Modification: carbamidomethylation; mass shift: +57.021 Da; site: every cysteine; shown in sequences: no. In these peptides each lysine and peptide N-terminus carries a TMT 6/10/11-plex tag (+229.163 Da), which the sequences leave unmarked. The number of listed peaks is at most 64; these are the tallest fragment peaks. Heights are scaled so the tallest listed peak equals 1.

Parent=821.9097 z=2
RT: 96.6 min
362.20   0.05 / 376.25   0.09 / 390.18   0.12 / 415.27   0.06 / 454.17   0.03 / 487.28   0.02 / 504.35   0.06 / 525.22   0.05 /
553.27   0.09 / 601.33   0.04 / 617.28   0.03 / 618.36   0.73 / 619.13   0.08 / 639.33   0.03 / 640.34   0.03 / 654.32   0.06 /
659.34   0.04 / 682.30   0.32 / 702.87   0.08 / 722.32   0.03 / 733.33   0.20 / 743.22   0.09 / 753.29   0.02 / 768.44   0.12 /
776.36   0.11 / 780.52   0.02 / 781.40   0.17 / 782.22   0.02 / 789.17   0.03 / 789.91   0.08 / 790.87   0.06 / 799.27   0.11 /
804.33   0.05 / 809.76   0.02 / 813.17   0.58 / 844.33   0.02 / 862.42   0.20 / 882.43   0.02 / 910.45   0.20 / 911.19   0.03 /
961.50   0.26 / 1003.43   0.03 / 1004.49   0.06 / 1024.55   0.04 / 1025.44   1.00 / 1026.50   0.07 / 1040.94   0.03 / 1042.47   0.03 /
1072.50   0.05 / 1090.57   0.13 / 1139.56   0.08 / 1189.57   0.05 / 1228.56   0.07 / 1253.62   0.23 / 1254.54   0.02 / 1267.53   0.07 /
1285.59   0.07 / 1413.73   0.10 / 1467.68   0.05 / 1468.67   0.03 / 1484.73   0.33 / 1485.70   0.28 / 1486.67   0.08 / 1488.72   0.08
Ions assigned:
y1 +K: 376.25
y2 +Q: 504.35
y3 +N: 618.36
y4 +D: 733.33
y5 +E: 862.42
y6 +V: 961.50
y7 +E: 1090.57
y8 +Y: 1253.62
b1 +C: 390.18
b2 +Y: 553.27
b3 +E: 682.30
b4 +V: 781.40
b5 +E: 910.45
b6 +D: 1025.44
b7 +N: 1139.56
b8 +Q: 1267.53
y2-NH3: 487.28
y3-NH3: 601.33
y7-H2O: 1072.50
a1: 362.20
a2: 525.22
a3: 654.32
a5: 882.43
prec-H2O²⁺: 813.17
b4+i: 782.22
b6+i: 1026.50
y8+i: 1254.54
Top hit: CYEVEDNQK
Confidence: 0.99
Modified residues: only the fixed ones
Bonds covered: 8 of 8
Protein: Transmembrane 9 superfamily member 2 (Tm9sf2, Q66HG5)
Protein positions: 164-172
Residues the ladder does not order: none

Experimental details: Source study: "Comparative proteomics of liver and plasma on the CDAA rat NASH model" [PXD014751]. Material from Rattus norvegicus was analysed. The peptides result from digestion with trypsin. For these measurements the instrument was Orbitrap Fusion Lumos and fragmentation was done by CID. Fragment tolerance: 0.5 m/z.